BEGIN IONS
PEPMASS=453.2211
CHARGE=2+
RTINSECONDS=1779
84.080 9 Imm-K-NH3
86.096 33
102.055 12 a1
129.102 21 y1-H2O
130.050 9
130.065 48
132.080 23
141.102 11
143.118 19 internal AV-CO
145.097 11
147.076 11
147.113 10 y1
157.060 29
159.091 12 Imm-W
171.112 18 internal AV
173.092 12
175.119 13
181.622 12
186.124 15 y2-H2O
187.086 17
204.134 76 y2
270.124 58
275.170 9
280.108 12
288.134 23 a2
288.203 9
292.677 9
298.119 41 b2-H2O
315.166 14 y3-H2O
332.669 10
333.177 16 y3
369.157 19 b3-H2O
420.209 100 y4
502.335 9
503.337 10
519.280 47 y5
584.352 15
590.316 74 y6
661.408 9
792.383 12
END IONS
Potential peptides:
- EWAVSEGK - confident, 99%
Modified residues: none; Calculated monoisotopic mass: 904.4290 Da; Explained intensity: 57%; Stretches of unproven order: E1-W2

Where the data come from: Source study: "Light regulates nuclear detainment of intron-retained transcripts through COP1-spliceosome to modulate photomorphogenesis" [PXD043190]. The sample was prepared from Arabidopsis thaliana. Recorded for this sample: genotype: DCS2 overexpression (YFP tag); treatment: immunoprecipitation bait DCS2 (YFP tag). Proteolytic enzyme: trypsin. Instrument: Orbitrap Fusion (fragmentation by HCD).